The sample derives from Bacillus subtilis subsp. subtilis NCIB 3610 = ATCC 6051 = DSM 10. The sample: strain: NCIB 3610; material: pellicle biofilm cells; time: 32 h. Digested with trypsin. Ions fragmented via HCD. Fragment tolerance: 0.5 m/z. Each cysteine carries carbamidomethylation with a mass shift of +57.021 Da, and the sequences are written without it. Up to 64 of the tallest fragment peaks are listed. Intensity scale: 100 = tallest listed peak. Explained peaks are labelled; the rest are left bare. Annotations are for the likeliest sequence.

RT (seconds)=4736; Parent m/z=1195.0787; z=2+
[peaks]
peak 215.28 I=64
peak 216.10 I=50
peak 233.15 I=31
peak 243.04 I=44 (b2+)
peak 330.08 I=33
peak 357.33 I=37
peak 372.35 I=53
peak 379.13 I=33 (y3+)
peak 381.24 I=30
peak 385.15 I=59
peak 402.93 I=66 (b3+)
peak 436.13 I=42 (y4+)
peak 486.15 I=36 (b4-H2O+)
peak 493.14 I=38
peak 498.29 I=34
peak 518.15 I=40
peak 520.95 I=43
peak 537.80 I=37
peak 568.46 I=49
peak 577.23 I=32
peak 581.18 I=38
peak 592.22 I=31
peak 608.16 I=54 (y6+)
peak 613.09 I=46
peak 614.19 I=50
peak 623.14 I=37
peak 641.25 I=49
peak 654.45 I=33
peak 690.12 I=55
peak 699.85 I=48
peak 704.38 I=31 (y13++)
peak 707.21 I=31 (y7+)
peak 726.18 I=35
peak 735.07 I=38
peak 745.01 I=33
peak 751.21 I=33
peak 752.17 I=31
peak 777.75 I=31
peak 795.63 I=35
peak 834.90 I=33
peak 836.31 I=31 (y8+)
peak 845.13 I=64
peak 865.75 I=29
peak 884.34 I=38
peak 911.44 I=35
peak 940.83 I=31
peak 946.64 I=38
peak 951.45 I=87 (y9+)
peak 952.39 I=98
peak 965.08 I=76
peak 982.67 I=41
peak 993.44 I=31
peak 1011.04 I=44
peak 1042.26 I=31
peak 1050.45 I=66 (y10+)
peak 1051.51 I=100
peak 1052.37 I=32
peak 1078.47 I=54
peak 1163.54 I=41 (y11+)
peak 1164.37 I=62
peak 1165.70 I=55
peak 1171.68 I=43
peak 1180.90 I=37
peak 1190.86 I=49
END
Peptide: ELCTTYDVLMIVDEVATGFGR (99%)
Molecular formula: C104H165N25O35S2; Error: +3.6 ppm; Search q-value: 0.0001; From protein: L-Lysine--8-amino-7-oxononanoate transaminase (bioK, P53555); Residues: 239-259